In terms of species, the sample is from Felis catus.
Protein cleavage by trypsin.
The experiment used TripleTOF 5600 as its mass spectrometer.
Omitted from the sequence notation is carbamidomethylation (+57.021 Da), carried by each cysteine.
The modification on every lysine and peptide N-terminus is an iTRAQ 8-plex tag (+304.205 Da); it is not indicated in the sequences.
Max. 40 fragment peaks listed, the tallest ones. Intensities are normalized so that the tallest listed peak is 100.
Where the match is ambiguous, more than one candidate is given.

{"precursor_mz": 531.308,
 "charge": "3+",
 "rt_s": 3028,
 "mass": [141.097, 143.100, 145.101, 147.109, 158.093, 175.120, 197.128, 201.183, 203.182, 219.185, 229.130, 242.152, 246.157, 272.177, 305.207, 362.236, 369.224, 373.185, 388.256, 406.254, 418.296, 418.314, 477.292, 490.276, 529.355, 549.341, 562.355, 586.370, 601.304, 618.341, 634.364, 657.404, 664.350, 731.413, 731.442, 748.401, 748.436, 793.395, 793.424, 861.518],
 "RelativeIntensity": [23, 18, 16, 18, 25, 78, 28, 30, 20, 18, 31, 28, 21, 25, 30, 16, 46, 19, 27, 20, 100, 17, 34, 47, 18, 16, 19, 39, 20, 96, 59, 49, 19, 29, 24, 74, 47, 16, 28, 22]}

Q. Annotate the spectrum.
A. 175.12 [y1 +R], 246.16 [y2 +A], 490.28 [y4 +LM], 618.34 [y5 +Q], 731.41 [y6 +L], 418.30 [b1 +I], 634.36 [b3 +TD], 748.40 [b4 +N], 158.09 [y1-NH3], 229.13 [y2-NH3], 601.30 [y5-NH3], 373.19 [internal QLM]

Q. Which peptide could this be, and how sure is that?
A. ITDNLLQLMAR (prob. 0.99)

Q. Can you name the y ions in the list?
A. y1, y2, y4, y5 and y6.

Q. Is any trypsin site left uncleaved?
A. No, none.

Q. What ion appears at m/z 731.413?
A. m/z 731.413 is assigned as y6, that is, the last 6 residues (LQLMAR), charge 1+.

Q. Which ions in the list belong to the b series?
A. b1, b3 and b4.